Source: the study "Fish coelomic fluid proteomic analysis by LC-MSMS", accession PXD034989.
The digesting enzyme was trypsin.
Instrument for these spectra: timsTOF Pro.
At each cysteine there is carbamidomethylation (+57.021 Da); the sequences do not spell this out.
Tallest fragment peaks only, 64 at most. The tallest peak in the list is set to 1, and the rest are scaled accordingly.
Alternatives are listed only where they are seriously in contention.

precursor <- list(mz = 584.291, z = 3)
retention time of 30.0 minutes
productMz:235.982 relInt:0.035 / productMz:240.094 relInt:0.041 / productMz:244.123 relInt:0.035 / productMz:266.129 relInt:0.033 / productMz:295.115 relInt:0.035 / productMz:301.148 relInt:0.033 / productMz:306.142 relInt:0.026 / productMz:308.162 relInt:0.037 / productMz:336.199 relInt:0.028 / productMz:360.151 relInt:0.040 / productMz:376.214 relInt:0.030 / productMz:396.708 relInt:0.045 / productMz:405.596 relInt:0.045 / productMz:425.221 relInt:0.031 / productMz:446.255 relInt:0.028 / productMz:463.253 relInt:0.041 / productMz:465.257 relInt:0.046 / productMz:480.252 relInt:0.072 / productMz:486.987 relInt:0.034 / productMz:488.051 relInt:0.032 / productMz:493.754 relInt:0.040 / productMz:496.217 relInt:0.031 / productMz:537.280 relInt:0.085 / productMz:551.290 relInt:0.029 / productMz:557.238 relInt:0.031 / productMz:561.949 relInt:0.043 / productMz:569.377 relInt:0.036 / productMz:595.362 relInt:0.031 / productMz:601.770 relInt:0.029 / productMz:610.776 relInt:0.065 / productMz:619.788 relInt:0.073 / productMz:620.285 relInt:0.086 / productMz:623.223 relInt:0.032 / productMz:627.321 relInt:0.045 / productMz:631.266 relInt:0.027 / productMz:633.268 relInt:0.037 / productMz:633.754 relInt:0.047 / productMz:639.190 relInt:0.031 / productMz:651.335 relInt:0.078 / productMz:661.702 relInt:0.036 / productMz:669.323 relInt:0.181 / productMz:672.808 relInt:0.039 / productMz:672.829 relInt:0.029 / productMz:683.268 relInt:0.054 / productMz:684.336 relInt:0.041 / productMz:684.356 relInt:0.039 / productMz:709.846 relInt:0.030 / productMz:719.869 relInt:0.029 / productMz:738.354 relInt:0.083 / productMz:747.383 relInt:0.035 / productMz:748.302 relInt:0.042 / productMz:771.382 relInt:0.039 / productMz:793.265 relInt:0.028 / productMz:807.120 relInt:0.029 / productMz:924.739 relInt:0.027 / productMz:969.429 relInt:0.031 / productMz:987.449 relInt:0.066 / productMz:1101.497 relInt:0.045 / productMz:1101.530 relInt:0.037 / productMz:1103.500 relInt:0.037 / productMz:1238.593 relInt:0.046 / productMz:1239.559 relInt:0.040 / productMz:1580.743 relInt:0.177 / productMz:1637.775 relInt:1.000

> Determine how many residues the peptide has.
Residue count: 17.

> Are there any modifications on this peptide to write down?
Modifications to report: none.

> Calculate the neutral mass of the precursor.
1749.851 Da, calculated as (m/z − 1.00728) × 3.

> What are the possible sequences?
LGGSVVHFSESTSSTQK
Confidence in the match: high
Next best: none

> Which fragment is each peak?
| m/z | ion |
|---|---|
| 376.214 | y3 |
| 463.253 | y4 |
| 651.335 | y6 |
| 738.354 | y7 |
| 1101.497 | y10 |
| 619.788 | y11++ |
| 669.323 | y12++ |
| 1580.743 | y15 |
| 1637.775 | y16 |
| 610.776 | y11-H2O++ |
| 709.846 | y13-H2O++ |
| 301.148 | int GGSV |
| 620.285 | y11++ isotope |

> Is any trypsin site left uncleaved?
Missed sites: 0.

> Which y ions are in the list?
y3, y4, y6, y7, y10, y11, y12, y15 and y16.

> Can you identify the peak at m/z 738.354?
m/z 738.354 = y7; the last 7 residues (STSSTQK), charge 1+.